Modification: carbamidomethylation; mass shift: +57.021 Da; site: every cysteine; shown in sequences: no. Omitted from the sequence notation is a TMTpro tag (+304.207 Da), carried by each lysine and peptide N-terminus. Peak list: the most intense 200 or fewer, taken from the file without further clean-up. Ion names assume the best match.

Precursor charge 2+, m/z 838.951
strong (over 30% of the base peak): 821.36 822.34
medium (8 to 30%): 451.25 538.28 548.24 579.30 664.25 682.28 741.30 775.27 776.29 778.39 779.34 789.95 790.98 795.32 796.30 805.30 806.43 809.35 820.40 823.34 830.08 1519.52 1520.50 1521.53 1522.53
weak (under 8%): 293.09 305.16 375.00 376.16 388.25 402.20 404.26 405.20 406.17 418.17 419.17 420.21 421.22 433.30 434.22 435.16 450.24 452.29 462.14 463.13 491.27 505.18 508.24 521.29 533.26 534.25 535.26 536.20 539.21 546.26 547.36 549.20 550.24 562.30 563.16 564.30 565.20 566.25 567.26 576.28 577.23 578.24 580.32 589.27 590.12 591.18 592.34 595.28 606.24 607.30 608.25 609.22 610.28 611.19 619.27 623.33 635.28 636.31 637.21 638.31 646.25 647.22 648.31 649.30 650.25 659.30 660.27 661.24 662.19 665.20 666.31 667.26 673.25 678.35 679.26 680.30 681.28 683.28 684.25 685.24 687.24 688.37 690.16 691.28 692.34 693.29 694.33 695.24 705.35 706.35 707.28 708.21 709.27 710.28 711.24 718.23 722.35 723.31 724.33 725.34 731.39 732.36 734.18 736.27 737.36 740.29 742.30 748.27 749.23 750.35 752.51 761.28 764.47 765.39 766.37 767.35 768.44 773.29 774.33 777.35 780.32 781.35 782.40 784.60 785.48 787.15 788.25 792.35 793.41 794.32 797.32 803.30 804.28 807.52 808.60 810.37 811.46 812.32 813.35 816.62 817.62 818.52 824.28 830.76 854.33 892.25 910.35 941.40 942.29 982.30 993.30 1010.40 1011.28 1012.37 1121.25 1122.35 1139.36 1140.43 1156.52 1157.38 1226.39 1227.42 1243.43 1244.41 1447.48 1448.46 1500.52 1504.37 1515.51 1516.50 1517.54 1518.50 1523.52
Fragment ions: 406.17 [a1] | 451.25 [y1] | 452.29 [y1 isotope] | 538.28 [y2] | 539.21 [y2 isotope] | 579.30 [y8^2+] | 608.25 [b3] | 718.23 [b4-H2O] | 736.27 [b4] | 737.36 [b4 isotope] | 767.35 [y4] | 768.44 [y4 isotope] | 795.32 [a5] | 805.30 [b5-H2O] | 806.43 [b5-NH3] | 807.52 [b5-NH3 isotope] | 830.08 [precursor-H2O^2+] | 910.35 [b6] | 941.40 [y6] | 942.29 [y6 isotope]
Top hit: ESSQSSTQSK (0.99)
Explained intensity: 14%; Bonds covered: 6 of 9; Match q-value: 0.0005; Protein match: DNA/RNA-binding protein KIN17 (KIN, O60870); Location: 243-252; Organism: Homo sapiens; Precursor neutral mass: 1675.887 Da

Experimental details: organism=Homo sapiens. Photoaffinity-labeled proteins digested with trypsin (or CULT cleavage), desalted; nanoLC C18 or μPAC column, Orbitrap Fusion Lumos data-dependent acquisition with HCD/CID fragmentation. Digestion protease: trypsin. Recorded with CID fragmentation (instrument: Orbitrap Fusion Lumos). Expect fragment mass errors of up to 0.5 m/z.